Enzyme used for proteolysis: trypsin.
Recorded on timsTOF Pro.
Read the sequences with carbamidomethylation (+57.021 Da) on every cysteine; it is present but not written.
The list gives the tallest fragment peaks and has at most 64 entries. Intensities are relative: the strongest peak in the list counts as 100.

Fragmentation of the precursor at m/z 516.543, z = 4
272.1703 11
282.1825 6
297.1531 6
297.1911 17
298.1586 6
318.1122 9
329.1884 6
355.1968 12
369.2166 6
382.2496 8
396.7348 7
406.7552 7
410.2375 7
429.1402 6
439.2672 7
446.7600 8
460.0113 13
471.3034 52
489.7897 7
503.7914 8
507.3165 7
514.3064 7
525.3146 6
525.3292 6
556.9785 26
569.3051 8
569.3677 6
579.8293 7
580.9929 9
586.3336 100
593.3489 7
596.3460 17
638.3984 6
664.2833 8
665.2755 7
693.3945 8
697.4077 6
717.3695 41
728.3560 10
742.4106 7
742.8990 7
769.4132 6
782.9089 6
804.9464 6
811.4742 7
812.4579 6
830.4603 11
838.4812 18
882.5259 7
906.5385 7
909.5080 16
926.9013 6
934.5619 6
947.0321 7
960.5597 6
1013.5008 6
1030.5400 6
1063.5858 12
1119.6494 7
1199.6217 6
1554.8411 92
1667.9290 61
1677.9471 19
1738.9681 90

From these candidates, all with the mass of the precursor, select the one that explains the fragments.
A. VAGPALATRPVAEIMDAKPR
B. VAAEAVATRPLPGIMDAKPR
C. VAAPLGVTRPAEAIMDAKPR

Pick A, VAGPALATRPVAEIMDAKPR.

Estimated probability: 0.99
What each peak is: 272.1703: y2, 282.1825: int PAL, 297.1911: int AKP, 318.1122: int MDA, 410.2375: b9-H2O 2+, 471.3034: y4, 569.3051: y5-NH3, 586.3336: y5, 717.3695: y6, 742.4106: y13 2+, 769.4132: y14-NH3 2+, 812.4579: y7-H2O, 830.4603: y7, 909.5080: y17-H2O 2+, 934.5619: b10, 947.0321: y18 2+, 1013.5008: y9-NH3, 1030.5400: y9, 1554.8411: y14, 1667.9290: y15, 1738.9681: y16